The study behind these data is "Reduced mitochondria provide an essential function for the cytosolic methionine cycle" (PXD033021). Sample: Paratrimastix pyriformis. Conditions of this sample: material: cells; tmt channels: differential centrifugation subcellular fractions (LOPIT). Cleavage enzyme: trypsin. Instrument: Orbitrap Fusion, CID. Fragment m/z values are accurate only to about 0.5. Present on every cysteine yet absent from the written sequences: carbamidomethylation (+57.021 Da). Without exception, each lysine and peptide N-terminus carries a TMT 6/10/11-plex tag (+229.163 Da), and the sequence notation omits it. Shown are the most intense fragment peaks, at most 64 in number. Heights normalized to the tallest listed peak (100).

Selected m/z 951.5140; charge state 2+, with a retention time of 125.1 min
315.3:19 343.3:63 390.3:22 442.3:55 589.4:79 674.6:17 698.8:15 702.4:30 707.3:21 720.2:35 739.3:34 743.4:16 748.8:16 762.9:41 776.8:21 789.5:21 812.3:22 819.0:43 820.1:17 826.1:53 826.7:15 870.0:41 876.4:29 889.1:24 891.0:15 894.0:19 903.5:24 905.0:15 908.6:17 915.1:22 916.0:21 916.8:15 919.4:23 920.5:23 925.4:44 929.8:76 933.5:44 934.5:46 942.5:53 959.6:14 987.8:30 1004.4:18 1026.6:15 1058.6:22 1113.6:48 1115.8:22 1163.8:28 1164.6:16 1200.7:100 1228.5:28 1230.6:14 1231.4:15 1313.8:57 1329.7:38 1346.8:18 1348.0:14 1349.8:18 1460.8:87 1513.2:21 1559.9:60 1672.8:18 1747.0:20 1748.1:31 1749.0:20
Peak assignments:
390.3  y4
739.3  y7 +GYE
826.1  y8 +S
925.4  y9 +V
1026.6  y10 +T
1113.6  y11 +S
1200.7  y12 +S
1313.8  y13 +L
1460.8  y14 +F
1559.9  y15 +V
343.3  b1 +L
442.3  b2 +V
589.4  b3 +F
702.4  b4 +L
789.5  b5 +S
876.4  b6 +S
1163.8  b9 +TVS
959.6  b7-18
1058.6  b8-18
315.3  a1
674.6  a4
942.5  p-18(2+)
1164.6  b9 iso1
Best candidate: LVFLSSTVSGYEGTGR - 99%
Molecular formula: C82[13C]4H137N20[15N]O27
Monoisotopic mass: 1901.0097 Da
Matched intensity: 49%
Cleavages seen: 10 of 15
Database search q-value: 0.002
Protein: RNA cytidine acetyltransferase (PAPYR_794, A0ABQ8UW18)
Protein's organism: Paratrimastix pyriformis
Measured neutral mass: 1901.013 Da
Specificity: one end was not made by the enzyme
Order not shown by the fragments: G10-E12, G13-R16